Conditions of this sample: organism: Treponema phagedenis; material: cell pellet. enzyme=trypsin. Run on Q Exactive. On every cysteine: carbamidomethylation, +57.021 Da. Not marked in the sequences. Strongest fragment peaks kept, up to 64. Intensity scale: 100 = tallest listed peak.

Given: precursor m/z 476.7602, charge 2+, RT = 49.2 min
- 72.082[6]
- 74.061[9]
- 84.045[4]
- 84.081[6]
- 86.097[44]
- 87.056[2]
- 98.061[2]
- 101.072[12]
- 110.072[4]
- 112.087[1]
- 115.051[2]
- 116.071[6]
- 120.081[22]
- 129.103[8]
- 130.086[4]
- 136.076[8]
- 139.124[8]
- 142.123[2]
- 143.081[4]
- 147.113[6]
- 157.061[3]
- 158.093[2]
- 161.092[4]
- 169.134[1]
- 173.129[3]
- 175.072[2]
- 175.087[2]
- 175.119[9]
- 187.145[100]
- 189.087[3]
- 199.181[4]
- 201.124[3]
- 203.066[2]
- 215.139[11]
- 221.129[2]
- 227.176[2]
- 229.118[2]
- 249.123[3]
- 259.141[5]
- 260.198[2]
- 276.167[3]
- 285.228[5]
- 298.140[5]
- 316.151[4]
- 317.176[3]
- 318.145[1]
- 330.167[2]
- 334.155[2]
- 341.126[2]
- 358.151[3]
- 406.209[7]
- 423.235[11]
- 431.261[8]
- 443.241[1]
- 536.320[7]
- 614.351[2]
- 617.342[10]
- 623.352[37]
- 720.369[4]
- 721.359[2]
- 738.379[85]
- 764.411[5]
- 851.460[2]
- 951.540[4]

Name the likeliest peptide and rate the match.
TLDSIFTR
Conf.: firm, 99%

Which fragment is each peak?
| m/z | ion |
|---|---|
| 74.061 | a1+ |
| 86.097 | immonium L/I |
| 112.087 | immonium R-NH3 |
| 120.081 | immonium F |
| 158.093 | y1-NH3+ |
| 173.129 | internal-SI-CO |
| 175.072 | internal-DS-CO |
| 175.119 | y1+ |
| 187.145 | a2+ |
| 201.124 | internal-SI |
| 203.066 | internal-DS |
| 215.139 | b2+ |
| 221.129 | internal-FT-CO |
| 229.118 | internal-LD |
| 249.123 | internal-FT |
| 259.141 | y2-NH3+ |
| 276.167 | y2+ |
| 298.140 | internal-LDS-H2O |
| 316.151 | internal-LDS |
| 330.167 | b3+ |
| 406.209 | y3-NH3+ |
| 423.235 | y3+ |
| 536.320 | y4+ |
| 623.352 | y5+ |
| 720.369 | y6-H2O+ |
| 721.359 | y6-NH3+ |
| 738.379 | y6+ |
| 851.460 | y7+ |

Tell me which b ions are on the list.
b2 and b3.

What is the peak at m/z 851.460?
m/z 851.460: y7+, the last 7 residues (LDSIFTR), charge 1+.

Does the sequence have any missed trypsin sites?
There are none.

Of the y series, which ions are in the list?
y1, y2, y3, y4, y5, y6 and y7.